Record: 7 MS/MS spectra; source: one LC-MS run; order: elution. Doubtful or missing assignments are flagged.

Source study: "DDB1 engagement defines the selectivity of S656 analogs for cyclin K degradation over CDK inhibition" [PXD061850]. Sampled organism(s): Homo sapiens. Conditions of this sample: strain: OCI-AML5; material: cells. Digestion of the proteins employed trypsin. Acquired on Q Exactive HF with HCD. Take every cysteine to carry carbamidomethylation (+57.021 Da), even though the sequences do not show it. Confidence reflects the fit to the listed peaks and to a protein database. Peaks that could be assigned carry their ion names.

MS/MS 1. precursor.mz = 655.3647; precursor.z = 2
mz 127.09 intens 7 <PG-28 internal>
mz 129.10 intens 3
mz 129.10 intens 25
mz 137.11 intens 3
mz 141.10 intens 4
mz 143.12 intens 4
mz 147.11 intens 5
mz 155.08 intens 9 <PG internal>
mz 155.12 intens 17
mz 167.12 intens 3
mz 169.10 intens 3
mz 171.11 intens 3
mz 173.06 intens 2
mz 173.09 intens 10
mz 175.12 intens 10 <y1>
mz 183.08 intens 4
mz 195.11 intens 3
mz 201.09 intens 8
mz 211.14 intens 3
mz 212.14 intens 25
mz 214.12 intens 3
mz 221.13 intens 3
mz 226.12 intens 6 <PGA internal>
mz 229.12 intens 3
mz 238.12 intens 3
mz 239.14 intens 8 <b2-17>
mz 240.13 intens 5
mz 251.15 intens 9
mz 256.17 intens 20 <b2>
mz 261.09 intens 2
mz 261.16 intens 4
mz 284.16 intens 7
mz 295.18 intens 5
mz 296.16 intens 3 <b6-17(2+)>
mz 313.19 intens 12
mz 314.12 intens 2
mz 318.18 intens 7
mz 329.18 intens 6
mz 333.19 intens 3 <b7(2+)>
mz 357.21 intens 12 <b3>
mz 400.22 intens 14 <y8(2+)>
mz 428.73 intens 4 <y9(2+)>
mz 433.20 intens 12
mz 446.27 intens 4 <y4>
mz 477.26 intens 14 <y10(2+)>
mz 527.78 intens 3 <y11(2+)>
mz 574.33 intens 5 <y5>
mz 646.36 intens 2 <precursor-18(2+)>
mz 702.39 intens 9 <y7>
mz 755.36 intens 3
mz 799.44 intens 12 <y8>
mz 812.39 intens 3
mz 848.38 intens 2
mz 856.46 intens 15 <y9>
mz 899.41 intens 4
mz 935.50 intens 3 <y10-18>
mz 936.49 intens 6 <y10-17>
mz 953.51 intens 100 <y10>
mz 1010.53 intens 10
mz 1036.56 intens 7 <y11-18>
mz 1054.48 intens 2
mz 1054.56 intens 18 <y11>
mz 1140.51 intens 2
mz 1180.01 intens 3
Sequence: (+26.02)-TKTPGPGAQSALR
Estimated probability: 50%
Also possible: -
Precursor neutral mass: 1308.715 Da

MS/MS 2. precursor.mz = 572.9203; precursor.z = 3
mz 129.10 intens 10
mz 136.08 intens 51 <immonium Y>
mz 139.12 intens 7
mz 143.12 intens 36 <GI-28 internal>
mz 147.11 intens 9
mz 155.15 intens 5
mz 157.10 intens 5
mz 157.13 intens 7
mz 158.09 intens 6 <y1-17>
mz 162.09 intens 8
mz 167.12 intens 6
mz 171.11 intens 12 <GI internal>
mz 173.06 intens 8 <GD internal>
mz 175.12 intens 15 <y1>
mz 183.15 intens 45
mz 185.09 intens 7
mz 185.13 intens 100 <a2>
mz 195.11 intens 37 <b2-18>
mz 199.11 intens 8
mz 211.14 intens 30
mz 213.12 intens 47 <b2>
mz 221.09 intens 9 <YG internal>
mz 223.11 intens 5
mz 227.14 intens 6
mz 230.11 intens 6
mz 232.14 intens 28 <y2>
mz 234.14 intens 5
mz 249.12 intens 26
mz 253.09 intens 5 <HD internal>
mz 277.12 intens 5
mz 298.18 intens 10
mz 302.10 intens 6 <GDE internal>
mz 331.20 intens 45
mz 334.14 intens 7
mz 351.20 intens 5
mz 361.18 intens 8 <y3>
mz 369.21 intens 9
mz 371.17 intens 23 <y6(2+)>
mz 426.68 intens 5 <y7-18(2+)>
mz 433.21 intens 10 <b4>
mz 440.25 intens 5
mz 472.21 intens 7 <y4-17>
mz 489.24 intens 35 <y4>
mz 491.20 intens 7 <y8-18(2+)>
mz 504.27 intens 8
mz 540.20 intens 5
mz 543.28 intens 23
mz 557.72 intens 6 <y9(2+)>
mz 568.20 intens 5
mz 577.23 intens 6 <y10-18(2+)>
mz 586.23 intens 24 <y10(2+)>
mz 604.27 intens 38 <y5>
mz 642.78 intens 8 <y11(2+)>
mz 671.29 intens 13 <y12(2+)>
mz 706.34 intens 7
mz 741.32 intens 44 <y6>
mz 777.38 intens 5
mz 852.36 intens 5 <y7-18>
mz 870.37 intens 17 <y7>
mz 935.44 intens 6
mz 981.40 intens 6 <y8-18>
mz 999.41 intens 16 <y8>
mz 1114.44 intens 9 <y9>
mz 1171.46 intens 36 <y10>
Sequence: (+26.02)-VSYGIGDEEHDQEGR
Estimated probability: 90%
Also possible: -
Monoisotopic mass: 1715.7387 Da | Share of listed intensity explained: 67% | Taxon: Homo sapiens | Precursor neutral mass: 1715.739 Da

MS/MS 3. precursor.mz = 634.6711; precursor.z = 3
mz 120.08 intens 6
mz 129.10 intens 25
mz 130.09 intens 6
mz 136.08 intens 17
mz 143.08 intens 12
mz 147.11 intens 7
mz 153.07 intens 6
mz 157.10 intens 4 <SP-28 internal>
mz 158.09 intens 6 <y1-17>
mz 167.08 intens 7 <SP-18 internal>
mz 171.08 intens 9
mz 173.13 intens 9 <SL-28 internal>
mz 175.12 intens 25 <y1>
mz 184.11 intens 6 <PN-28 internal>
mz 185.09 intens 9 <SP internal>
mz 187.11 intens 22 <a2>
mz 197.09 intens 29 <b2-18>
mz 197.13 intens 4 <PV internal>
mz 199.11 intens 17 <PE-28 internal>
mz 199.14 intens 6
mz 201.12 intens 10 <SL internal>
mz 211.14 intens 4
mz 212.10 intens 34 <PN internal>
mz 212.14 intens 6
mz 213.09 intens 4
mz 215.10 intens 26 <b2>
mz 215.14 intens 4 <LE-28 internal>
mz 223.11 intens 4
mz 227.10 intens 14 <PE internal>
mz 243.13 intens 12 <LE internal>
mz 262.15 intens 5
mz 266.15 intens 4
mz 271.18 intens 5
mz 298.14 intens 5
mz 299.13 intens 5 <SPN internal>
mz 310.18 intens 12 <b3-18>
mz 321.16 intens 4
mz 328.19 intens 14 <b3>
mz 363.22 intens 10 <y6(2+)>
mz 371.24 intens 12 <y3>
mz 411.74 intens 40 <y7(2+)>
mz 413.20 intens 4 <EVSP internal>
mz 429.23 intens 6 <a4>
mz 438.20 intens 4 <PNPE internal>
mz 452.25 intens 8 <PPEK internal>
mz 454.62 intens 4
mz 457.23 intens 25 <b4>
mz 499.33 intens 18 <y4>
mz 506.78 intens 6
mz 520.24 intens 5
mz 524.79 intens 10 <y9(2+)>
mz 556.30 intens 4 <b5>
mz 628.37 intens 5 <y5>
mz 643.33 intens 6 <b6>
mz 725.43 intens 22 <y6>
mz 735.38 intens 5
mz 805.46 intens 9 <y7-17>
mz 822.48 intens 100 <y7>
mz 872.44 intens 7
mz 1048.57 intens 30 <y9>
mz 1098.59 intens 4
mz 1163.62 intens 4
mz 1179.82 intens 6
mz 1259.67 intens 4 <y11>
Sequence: (+26.02)-TSLEVSPNPEPPEKPVR
Estimated probability: 90%
Also possible: -
Monoisotopic mass: 1900.9894 Da | Share of listed intensity explained: 77% | Taxon: Homo sapiens | Precursor neutral mass: 1900.991 Da

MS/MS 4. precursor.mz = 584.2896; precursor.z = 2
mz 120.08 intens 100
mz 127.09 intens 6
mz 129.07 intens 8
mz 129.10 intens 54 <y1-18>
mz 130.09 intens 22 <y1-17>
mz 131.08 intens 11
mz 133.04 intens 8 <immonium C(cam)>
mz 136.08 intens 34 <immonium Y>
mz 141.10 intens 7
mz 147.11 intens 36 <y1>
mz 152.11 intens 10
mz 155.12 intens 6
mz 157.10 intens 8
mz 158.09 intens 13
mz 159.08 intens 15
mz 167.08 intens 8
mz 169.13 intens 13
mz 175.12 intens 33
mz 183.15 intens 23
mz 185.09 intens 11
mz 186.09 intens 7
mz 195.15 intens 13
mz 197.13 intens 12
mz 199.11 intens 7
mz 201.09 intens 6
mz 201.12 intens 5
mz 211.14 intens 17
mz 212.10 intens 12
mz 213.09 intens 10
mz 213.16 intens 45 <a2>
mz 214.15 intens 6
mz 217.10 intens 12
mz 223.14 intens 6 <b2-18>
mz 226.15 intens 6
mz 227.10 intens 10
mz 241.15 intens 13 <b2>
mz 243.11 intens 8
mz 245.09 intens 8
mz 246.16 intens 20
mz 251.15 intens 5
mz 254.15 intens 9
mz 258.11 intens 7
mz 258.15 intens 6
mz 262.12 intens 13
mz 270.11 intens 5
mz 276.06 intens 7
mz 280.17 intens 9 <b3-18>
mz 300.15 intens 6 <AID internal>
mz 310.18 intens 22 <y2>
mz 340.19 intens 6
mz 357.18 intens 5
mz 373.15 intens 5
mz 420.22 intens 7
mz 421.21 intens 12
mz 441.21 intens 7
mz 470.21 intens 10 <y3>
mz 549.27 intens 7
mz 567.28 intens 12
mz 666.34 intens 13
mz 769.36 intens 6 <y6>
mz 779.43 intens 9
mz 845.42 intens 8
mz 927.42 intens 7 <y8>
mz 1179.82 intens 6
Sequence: (+26.02)-LTGTAIDCYK
Estimated probability: 85%
Also possible: -
Monoisotopic mass: 1166.5642 Da | Share of listed intensity explained: 32% | Taxon: Homo sapiens | Precursor neutral mass: 1166.565 Da

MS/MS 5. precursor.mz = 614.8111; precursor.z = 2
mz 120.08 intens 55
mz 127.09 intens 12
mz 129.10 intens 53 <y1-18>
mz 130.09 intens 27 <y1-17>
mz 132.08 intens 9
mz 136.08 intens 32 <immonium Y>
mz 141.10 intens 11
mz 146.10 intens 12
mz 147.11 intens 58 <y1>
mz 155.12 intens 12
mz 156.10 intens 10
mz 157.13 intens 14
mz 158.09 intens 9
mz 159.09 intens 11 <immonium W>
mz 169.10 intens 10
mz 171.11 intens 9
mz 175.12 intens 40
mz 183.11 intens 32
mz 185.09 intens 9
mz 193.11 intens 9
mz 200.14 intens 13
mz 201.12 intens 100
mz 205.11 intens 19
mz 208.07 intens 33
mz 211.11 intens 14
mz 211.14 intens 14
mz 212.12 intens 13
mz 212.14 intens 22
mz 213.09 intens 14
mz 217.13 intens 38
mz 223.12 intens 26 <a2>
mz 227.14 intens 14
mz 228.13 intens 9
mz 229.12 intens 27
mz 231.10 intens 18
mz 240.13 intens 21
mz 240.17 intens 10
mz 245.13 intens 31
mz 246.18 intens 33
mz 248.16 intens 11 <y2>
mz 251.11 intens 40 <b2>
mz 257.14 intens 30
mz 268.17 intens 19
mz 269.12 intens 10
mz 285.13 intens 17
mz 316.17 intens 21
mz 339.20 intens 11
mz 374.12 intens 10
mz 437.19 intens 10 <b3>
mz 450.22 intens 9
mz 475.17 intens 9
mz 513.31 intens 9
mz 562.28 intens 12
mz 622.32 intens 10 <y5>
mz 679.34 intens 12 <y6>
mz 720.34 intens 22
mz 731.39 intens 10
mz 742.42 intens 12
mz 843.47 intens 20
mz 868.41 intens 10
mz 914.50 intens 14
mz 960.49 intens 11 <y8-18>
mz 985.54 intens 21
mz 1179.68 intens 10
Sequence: (+26.02)-SHWLGPNYTK
Estimated probability: 80%
Also possible: -
Precursor neutral mass: 1227.608 Da

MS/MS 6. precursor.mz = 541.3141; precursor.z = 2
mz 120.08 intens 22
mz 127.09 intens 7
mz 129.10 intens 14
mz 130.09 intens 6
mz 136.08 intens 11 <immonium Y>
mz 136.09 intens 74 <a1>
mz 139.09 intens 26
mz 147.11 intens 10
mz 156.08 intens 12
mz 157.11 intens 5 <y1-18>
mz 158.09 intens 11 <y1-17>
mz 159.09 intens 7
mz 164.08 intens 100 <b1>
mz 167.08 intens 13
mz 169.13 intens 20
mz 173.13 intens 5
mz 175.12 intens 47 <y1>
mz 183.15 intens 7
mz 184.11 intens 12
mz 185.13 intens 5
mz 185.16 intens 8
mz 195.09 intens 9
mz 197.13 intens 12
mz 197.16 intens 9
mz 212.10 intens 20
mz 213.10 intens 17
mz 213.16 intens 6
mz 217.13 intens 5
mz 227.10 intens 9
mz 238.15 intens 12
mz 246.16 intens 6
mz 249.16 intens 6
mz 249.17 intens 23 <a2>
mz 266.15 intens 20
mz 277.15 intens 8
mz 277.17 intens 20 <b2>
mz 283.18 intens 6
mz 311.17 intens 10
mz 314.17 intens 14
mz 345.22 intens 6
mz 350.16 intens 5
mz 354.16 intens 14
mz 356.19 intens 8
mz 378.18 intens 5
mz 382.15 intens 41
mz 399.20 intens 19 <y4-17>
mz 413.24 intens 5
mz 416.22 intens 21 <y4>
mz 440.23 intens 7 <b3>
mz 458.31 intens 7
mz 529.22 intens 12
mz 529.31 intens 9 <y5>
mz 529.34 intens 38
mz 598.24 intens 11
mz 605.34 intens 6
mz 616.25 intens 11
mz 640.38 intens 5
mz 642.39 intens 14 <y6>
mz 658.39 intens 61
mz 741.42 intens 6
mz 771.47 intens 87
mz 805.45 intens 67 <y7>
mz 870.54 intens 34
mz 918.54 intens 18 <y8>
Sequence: (+26.02)-HIYLLPSGR
Estimated probability: 85%
Also possible: -
Monoisotopic mass: 1080.6080 Da | Share of listed intensity explained: 39% | Taxon: Homo sapiens | Precursor neutral mass: 1080.614 Da

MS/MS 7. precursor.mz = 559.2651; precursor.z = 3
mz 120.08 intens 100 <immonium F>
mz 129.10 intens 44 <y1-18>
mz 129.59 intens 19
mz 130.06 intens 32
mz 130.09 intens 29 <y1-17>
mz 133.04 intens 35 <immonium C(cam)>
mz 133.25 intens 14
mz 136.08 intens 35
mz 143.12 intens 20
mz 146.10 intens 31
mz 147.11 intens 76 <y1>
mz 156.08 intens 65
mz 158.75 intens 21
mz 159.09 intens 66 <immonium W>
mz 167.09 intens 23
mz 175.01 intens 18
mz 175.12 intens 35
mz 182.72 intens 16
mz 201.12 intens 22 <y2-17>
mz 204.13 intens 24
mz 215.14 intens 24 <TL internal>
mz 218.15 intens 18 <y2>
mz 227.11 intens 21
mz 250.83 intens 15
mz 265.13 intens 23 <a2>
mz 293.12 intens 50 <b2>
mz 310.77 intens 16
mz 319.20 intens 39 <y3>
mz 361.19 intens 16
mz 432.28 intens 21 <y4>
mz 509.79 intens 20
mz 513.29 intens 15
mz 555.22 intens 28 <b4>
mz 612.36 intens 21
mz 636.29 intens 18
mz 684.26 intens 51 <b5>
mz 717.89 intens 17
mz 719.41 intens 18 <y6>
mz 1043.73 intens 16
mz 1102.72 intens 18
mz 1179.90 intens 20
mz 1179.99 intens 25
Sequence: (+26.02)-EHFDELCWTLTAK
Estimated probability: 85%
Also possible: -
Monoisotopic mass: 1674.7712 Da | Share of listed intensity explained: 52% | Taxon: Homo sapiens | Precursor neutral mass: 1674.773 Da